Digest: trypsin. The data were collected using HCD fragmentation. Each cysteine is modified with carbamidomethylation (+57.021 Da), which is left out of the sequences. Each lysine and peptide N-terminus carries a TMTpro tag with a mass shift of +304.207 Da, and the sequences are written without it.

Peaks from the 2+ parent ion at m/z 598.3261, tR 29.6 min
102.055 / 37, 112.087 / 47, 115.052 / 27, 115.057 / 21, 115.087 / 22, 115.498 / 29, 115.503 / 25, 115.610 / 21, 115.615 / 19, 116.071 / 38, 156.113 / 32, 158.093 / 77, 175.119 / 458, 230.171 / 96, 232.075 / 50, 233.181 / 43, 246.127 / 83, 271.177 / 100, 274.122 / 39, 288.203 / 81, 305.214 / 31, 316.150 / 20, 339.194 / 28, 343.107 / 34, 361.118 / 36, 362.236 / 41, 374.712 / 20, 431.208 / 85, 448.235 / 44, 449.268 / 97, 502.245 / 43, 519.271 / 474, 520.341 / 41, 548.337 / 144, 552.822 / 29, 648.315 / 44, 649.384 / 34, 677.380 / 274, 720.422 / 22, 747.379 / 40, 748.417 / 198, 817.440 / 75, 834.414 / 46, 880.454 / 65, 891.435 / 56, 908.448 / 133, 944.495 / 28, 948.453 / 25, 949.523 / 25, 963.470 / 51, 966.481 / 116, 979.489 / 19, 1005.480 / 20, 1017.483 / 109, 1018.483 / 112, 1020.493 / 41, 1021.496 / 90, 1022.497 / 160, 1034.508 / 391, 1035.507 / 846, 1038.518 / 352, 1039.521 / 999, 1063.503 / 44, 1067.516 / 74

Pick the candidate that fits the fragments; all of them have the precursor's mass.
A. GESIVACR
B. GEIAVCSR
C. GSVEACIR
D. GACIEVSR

C, peptide GSVEACIR. Ion types: b and y; matched: 3 for A, 3 for B, 13 for C and 3 for D.

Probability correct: 99%
Fragment ions:
175.119	y1
288.203	y2
448.235	y3
519.271	y4
648.315	y5
747.379	y6
834.414	y7
362.236	b1
449.268	b2
548.337	b3
677.380	b4
748.417	b5
908.448	b6
158.093	y1-NH3
271.177	y2-NH3
431.208	y3-NH3
502.245	y4-NH3
316.150	y5-NH3 2+
520.341	a3
649.384	a4
720.422	a5
880.454	a6
343.107	int(EAC-H2O)
361.118	int(EAC)
102.055	immonium E
112.087	immonium R-NH3
305.214	whole tag